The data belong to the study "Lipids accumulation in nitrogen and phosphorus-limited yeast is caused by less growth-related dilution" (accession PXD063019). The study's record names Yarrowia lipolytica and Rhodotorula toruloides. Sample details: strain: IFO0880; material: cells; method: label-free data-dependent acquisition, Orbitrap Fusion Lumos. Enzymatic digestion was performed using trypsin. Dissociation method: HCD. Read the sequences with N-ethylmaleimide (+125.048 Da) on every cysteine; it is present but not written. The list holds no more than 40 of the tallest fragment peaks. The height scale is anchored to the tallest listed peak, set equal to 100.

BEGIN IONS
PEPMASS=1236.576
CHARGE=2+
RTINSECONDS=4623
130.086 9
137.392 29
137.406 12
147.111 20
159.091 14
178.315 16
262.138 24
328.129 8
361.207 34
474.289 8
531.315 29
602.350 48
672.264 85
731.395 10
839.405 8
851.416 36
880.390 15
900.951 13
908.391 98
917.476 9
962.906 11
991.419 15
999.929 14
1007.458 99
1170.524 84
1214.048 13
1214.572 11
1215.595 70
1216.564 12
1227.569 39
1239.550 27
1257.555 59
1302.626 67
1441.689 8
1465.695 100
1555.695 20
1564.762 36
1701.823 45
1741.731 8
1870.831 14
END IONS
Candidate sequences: {"CVTNEVHVYSPSNWEAGIVDK": 0.99}
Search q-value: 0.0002
Protein's organism: Rhodotorula toruloides
Observed mass: 2471.137 Da
Assignments: {"130.086": "y(1)-NH3", "147.111": "y(1)", "159.091": "immonium W", "262.138": "y(2)", "328.129": "b(2)", "361.207": "y(3)", "474.289": "y(4)", "531.315": "y(5)", "602.350": "y(6)", "672.264": "b(5)", "731.395": "y(7)", "851.416": "y(15)^2+", "900.951": "y(16)^2+", "908.391": "b(7)", "917.476": "y(8)", "962.906": "b(16)-NH3^2+", "991.419": "b(17)-NH3^2+", "999.929": "b(17)^2+", "1007.458": "b(8)", "1170.524": "b(9)", "1215.595": "y(11)", "1227.569": "parent-H2O^2+", "1239.550": "b(10)-H2O", "1257.555": "b(10)", "1302.626": "y(12)", "1465.695": "y(13)", "1555.695": "b(13)", "1564.762": "y(14)", "1701.823": "y(15)", "1741.731": "b(14)", "1870.831": "b(15)"}